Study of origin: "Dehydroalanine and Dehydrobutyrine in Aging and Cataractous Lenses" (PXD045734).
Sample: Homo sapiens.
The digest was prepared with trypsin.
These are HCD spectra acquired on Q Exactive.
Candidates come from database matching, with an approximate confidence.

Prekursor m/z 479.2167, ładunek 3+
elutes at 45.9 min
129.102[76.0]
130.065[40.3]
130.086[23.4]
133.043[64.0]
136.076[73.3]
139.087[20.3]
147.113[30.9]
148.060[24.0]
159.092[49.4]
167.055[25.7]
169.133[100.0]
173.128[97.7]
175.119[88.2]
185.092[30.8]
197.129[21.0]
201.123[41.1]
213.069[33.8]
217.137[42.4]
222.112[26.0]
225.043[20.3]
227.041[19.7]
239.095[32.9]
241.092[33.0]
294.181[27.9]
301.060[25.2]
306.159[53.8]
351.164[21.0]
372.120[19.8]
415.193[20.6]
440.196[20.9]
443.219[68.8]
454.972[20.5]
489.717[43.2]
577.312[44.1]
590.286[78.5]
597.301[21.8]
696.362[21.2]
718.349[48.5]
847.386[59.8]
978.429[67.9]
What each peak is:
mz,ion
175.119,y1
590.286,y4
443.219,y3
978.429,y7
133.043,a1
847.386,y6
306.159,y2
718.349,y5
489.717,y7^2+
222.112,y3^2+
351.164,y5-NH3^2+
440.196,b4-H2O
415.193,y6-H2O^2+
Peptide: C[Carbamidomethyl]PSIMEQFHMR, 99%
Modified residues: carbamidomethylation on C1; Theoretical neutral mass: 1434.6206 Da; Bonds covered: 7 of 10; From protein: Gamma-crystallin S (CRYGS, P22914); Neutral mass: 1434.628 Da; Specificity: one end was not made by the enzyme; Order not shown by the fragments: C1-I4